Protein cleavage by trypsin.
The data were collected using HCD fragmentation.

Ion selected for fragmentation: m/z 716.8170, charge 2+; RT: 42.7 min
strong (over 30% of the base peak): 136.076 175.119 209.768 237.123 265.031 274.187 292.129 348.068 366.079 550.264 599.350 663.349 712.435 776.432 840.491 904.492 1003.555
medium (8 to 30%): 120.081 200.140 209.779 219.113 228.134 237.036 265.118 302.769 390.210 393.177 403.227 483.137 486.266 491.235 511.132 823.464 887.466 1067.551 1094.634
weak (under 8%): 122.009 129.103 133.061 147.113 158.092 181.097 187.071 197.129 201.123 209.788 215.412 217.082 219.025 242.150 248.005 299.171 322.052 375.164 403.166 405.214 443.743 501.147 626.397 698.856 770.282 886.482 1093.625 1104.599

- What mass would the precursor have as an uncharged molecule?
  (m/z − 1.00728) × 2 = 1431.619 Da.

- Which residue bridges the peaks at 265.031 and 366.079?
  Gap of 101.048 observed, consistent with residue mass 101.048 for threonine (T).

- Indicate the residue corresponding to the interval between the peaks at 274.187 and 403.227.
  The observed gap, 129.040, agrees with the residue mass of glutamate (E), 129.043.

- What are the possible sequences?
  C[+45.9877]DTYQLIM[+15.9949]EVR, probability 99%

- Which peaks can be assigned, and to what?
  175.119 → y1
274.187 → y2
403.227 → y3
550.264 → y4
663.349 → y5
776.432 → y6
904.492 → y7
1067.551 → y8
265.031 → b2
366.079 → b3
770.282 → b6
158.092 → y1-NH3
486.266 → y4-CH4SO
599.350 → y5-CH4SO
712.435 → y6-CH4SO
840.491 → y7-CH4SO
886.482 → y7-H2O
887.466 → y7-NH3
443.743 → y7-H2O²⁺
1003.555 → y8-CH4SO
1104.599 → y9-CH4SO
348.068 → b3-H2O
511.132 → b4-H2O
122.009 → a1
237.036 → a2
217.082 → internal-DT
237.123 → internal-TY-CO
242.150 → internal-QL
265.118 → internal-TY
292.129 → internal-YQ
375.164 → internal-TYQ-H2O
393.177 → internal-TYQ
405.214 → internal-YQL
136.076 → immonium Y

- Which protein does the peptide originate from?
  Desmocollin-1 (DSC1, Q08554, Homo sapiens), residues 315 to 325.

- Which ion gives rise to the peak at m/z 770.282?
  For m/z 770.282, the assignment is b6: the first 6 residues (CDTYQL), charge 1+.

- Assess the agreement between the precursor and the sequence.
  theoretical_mz=716.8171; error=-0.1 ppm.